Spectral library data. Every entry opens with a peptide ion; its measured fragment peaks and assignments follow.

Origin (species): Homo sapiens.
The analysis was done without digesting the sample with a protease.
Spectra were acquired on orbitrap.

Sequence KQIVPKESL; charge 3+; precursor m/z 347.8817
74.061	3	?
84.045	11	E-18 immonium
84.081	67	K-17 immonium
86.097	90	L/I immonium
99.092	5	?
101.071	6	Q immonium
101.108	6	a1
104.053	13	?
115.087	3	?
119.049	2	?
120.081	3	b2-18^2
129.102	74	?
132.102	27	y1
136.062	48	?
136.075	31	?
163.115	4	?
165.055	5	?
171.112	3	?
171.628	12	?
182.081	6	?
183.149	5	?
197.165	19	?
203.139	3	?
212.650	9	?
214.155	3	int(QI-28)
217.083	3	int(ES)
220.267	3	?
221.164	10	?
222.123	7	?
226.155	42	b4-18^2
239.150	9	b2-18
240.134	20	b2-17
242.150	15	int(QI)
257.160	16	b2
259.214	4	?
286.140	5	?
287.166	13	y5^2
292.194	2	?
314.703	9	?
335.209	5	?
337.188	5	int(PKE-18)
342.251	6	a3
352.233	23	b3-18
353.218	22	b3-17
355.197	26	int(PKE)
365.867	4	?
370.243	100	b3
370.722	10	?
373.170	6	?
424.219	4	?
442.229	12	int(PKES)
455.772	3	b8^2
460.241	5	?
469.313	14	b4
476.271	13	y4
527.318	3	?
555.312	8	y5-18
573.323	84	y5
611.372	9	?
711.440	20	?
810.504	59	?
838.501	25	?
881.535	16	?
909.530	17	?
Chance of being right: 0.99

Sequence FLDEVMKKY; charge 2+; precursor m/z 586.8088
84.044	3	E-18 immonium
84.081	17	K-17 immonium
86.097	22	L/I immonium
102.055	2	E immonium
110.071	9	?
120.081	39	F immonium
129.102	24	?
136.076	20	Y immonium
165.054	3	?
182.081	5	y1
186.124	3	?
201.122	4	?
218.392	3	?
233.165	24	a2
245.077	3	?
246.124	4	?
247.108	3	?
253.093	1	?
257.197	2	?
260.142	7	?
261.159	3	b2
264.135	2	?
274.118	2	?
310.175	4	y2
344.145	10	int(DEV)
376.186	3	b3
388.236	1	int(MKK)
417.163	1	?
434.165	2	?
435.276	1	?
438.272	4	y3
455.296	1	?
475.182	2	int(DEVM)
513.266	3	y8^2
521.266	3	?
545.212	1	?
555.226	1	?
569.313	3	y4
582.339	5	?
583.303	1	?
696.385	9	?
722.342	1	?
731.371	4	?
768.417	1	?
797.427	1	y6
798.302	1	?
805.495	2	?
815.322	4	?
881.501	11	?
898.363	6	?
900.343	5	?
912.447	13	y7
912.580	2	?
926.358	6	?
944.364	23	?
962.360	4	?
1041.628	1	?
1042.503	12	?
1043.450	1	?
1058.644	31	?
1063.417	3	?
1107.429	16	?
1154.593	14	?
1171.733	100	?
Chance of being right: 0.90

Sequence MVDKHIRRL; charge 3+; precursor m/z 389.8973
84.043	7	?
84.081	4	K-17 immonium
86.097	7	L/I immonium
102.055	3	?
104.053	42	M immonium
110.072	5	H immonium
120.081	3	?
129.102	8	?
132.102	1	y1
136.076	6	?
158.100	18	?
166.053	1	?
182.082	1	?
185.091	1	?
187.021	3	?
203.121	30	a2
204.049	32	?
213.086	6	?
218.225	2	?
226.117	1	?
231.121	2	?
249.140	1	?
288.200	1	y2
290.058	1	?
291.183	1	?
336.203	1	?
339.213	5	y5-17^2
347.727	4	y5^2
356.179	2	?
356.511	6	?
357.689	2	?
358.887	2	?
368.220	2	?
371.186	1	?
371.687	2	?
373.894	3	?
384.221	1	prec-17^3
394.744	1	?
403.260	4	y6-17^2
403.742	1	?
404.233	3	?
414.225	2	?
427.274	2	y3-17
427.728	1	?
428.227	3	?
453.277	1	?
453.764	1	?
460.775	11	y7-17^2
478.257	2	?
487.266	2	?
509.813	2	y8-18^2
510.310	6	y8-17^2
523.816	7	?
540.359	4	y4-17
621.169	1	?
677.418	6	y5-17
709.456	20	?
822.540	79	y6
824.482	33	?
923.553	36	?
937.568	88	y7
973.397	1	?
1036.634	100	y8
1167.673	21	prec
Chance of being right: 0.99